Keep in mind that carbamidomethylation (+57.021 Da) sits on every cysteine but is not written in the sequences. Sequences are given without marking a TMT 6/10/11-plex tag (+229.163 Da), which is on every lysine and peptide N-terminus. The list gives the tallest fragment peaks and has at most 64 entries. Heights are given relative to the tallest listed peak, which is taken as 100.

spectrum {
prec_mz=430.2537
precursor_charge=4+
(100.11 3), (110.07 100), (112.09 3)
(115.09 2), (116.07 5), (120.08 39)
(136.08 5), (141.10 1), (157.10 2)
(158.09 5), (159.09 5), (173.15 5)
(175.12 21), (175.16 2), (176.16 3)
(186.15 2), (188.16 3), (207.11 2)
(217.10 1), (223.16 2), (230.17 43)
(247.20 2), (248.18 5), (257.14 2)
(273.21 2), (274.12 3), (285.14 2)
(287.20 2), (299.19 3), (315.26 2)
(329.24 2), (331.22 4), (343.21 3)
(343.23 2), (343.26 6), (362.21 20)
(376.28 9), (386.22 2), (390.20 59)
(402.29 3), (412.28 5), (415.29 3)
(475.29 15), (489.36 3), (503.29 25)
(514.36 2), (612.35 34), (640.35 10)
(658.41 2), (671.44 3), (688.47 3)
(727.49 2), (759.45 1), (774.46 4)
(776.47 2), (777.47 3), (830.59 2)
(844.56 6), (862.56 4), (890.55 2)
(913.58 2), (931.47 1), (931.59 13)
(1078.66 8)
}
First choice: CLHFSGVGKVR
Confidence in the match: confident
Alternative assignments: none
Elemental formula: C71[13C]8H130N20[15N]2O18S; Precursor error: -0.4 ppm; Bonds covered: 8 of 10; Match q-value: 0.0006; Source protein: RCC1-like G exchanging factor-like protein (RCC1L, Q96I51); Species: Homo sapiens; Precursor neutral mass: 1716.986 Da; Stretches of unproven order: G8-V10
Annotated peaks: 110.07: immonium H, 112.09: immonium R-NH3, 120.08: immonium F, 157.10: internal-GV, 158.09: y1-NH3, 175.12: y1, 230.17: intact tag, 257.14: internal-HF-CO, 285.14: internal-HF, 362.21: a1, 390.20: b1, 415.29: internal-GK, 475.29: a2, 503.29: b2, 514.36: internal-VGK, 612.35: a3, 640.35: b3, 671.44: y4-NH3, 688.47: y4, 844.56: y6, 913.58: y7-H2O, 931.47: b6, 931.59: y7, 1078.66: y8

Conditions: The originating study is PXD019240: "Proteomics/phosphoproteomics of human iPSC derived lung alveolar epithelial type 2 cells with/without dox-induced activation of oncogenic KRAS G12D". Organism of origin: Homo sapiens. Recorded for this sample: strain: iPSC line with NKX2-1 GFP and SFTPC tdTomato reporters; material: iPSC-derived alveolar epithelial type 2 cells; genotype: doxycycline-inducible KRAS G12D in AAVS1; extract: whole proteome; tmt mix: doxycycline vs vehicle. Cleavage enzyme: trypsin. Mass spectrometer used: Q Exactive HF-X. These are deconvoluted peaks, so an ion of higher charge, the precursor included, can appear at its 1+ m/z.